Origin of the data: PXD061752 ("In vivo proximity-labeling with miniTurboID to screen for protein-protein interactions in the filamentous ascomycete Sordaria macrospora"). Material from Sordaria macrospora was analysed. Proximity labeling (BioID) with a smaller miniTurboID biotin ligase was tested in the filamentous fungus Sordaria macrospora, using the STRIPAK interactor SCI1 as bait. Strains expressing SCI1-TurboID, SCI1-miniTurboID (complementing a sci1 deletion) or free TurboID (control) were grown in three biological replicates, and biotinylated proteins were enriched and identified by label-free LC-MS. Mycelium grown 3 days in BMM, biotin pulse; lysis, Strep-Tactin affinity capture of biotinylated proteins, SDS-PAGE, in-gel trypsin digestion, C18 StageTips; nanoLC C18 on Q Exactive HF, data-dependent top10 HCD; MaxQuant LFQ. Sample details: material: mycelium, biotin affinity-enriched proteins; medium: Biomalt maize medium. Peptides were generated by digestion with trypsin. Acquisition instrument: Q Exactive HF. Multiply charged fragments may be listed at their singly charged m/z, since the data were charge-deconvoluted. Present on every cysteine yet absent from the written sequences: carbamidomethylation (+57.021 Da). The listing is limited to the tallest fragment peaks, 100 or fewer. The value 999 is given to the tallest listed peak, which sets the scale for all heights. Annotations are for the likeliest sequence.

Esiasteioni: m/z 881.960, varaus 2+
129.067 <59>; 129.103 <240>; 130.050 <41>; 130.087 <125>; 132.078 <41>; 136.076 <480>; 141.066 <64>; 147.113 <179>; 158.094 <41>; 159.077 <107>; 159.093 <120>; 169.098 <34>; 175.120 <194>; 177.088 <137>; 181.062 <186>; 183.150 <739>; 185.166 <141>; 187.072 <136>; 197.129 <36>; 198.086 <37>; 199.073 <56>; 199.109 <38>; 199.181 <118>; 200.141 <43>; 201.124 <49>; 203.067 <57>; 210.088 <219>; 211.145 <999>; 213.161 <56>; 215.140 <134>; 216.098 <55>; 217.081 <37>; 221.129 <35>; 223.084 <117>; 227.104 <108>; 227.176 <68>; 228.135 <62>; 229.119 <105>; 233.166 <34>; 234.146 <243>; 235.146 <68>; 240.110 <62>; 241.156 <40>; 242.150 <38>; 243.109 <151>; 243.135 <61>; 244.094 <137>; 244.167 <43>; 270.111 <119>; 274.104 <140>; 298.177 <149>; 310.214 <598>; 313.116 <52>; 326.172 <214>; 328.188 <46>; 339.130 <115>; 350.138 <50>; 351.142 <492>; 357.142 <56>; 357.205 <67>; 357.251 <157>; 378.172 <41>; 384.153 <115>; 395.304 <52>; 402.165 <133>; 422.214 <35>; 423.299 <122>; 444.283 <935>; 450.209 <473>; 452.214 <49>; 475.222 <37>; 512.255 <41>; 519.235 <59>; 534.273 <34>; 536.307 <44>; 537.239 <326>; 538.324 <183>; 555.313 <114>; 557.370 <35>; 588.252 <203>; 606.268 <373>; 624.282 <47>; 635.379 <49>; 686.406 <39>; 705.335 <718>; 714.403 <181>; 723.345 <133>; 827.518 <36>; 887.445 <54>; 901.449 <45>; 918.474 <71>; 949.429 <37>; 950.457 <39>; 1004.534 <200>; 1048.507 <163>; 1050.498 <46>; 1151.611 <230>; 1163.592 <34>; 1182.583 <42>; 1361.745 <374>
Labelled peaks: 147.113 [y1], 234.146 [y2], 444.283 [y4], 686.406 [y6], 1004.534 [y9], 1151.611 [y10], 1361.745 [y12], 244.094 [b3], 402.165 [b5], 129.103 [y1-H2O], 130.087 [y1-NH3], 555.313 [y5-H2O], 313.116 [b4-H2O], 384.153 [b5-H2O], 216.098 [a3], 274.104 [int GES], 298.177 [int PLS]
Hits: {"GGESAPLFGNFLEPLSK": 0.90}
Modifications: none | Elemental formula: C81H123N19O25 | Share of listed intensity explained: 24% | Backbone bonds with an ion: 8 of 16 | Source protein: Ceramide very long chain fatty acid hydroxylase (SMACR_07221, A0A8S8ZS84) | Location: 168-184 | Species: Sordaria macrospora | Residues the ladder does not order: G1-E3, S4-A5, P6-L7, G9-F11, L12-E13, P14-L15